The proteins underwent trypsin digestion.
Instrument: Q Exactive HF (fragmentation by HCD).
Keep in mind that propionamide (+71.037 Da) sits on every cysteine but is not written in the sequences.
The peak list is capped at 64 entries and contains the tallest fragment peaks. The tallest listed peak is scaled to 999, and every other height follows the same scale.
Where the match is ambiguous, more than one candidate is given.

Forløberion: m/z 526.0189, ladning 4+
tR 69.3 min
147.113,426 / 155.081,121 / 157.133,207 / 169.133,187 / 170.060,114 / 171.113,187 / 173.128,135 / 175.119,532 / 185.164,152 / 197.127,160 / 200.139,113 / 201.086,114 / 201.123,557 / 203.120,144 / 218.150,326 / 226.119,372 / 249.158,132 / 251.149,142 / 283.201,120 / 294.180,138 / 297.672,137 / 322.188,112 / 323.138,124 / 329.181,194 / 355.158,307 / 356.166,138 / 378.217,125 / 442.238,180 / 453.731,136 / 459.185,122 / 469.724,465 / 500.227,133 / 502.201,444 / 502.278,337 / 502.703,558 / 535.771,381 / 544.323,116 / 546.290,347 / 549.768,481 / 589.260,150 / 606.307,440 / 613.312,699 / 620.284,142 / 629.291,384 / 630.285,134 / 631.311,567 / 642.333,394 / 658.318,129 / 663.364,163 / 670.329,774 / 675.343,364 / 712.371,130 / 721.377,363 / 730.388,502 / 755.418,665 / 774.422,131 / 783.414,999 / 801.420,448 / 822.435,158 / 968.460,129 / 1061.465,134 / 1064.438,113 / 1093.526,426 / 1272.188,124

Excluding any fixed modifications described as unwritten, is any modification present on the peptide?
None to report.

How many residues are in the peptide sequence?
It contains 18 residues.

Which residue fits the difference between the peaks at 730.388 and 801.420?
The two peaks differ by 71.032; this matches alanine (A), residue mass 71.037.

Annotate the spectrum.
y1 = 147.113, y2 = 294.180, y4 = 502.278, y5 = 631.311, y6 = 730.388, y7 = 801.420, y9 = 1093.526, b2 = 171.113, b4 = 442.238, b6 = 670.329, b7 = 783.414, y5-H2O = 613.312, y6-H2O = 712.371, a6 = 642.333, a7 = 755.418, internal PQE = 355.158, internal DRPM = 500.227, internal PQEYA = 589.260

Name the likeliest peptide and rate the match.
AVDRPMLPQEYAVEAHFK 99%